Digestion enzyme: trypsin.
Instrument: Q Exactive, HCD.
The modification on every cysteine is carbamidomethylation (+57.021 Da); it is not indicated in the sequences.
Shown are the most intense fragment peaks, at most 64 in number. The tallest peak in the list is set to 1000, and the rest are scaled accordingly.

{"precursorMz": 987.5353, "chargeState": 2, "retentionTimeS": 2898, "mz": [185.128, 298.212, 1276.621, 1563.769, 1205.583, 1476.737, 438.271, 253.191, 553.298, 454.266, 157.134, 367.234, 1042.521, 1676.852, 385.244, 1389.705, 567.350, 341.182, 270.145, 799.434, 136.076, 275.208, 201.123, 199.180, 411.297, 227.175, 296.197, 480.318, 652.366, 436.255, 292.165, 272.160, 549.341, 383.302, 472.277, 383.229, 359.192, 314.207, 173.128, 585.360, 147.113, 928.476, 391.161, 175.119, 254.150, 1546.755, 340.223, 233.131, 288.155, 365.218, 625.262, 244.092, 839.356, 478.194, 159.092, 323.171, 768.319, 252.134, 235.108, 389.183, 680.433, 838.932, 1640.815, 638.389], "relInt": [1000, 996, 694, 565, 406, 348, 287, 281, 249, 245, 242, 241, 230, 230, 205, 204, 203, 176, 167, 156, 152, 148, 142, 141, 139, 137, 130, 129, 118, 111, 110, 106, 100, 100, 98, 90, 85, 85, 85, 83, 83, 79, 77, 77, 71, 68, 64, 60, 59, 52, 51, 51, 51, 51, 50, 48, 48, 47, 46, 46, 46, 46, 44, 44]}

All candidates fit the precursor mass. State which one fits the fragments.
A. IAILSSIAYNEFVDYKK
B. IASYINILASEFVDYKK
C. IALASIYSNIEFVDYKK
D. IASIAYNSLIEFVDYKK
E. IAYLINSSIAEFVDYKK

Chosen: A (IAILSSIAYNEFVDYKK). Looking at matched b and y ions, we get 19 for A, 9 for B, 11 for C, 10 for D and 8 for E.

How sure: secure
Labelled peaks: 136.076 [imm(Y)] | 147.113 [y1] | 157.134 [a2] | 173.128 [LS-CO internal] | 185.128 [b2] | 199.180 [IL-CO internal] | 201.123 [LS internal] | 227.175 [IL internal] | 235.108 [AY internal] | 244.092 [NE internal] | 254.150 [SIA-H2O internal] | 270.145 [LSS-H2O internal] | 272.160 [SIA internal] | 275.208 [y2] | 288.155 [LSS internal] | 292.165 [YK internal] | 296.197 [ILS-H2O internal] | 298.212 [b3] | 314.207 [ILS internal] | 359.192 [SSIA internal] | 383.302 [a4] | 385.244 [AILS internal] | 391.161 [NEF internal] | 411.297 [b4] | 438.271 [y3] | 478.194 [AYNE internal] | 480.318 [b5-H2O] | 553.298 [y4] | 567.350 [b6-H2O] | 585.360 [b6] | 652.366 [y5] | 680.433 [b7-H2O] | 799.434 [y6] | 838.932 [y14++] | 928.476 [y7] | 1042.521 [y8] | 1205.583 [y9] | 1276.621 [y10] | 1389.705 [y11] | 1476.737 [y12] | 1546.755 [y13-NH3] | 1563.769 [y13] | 1676.852 [y14]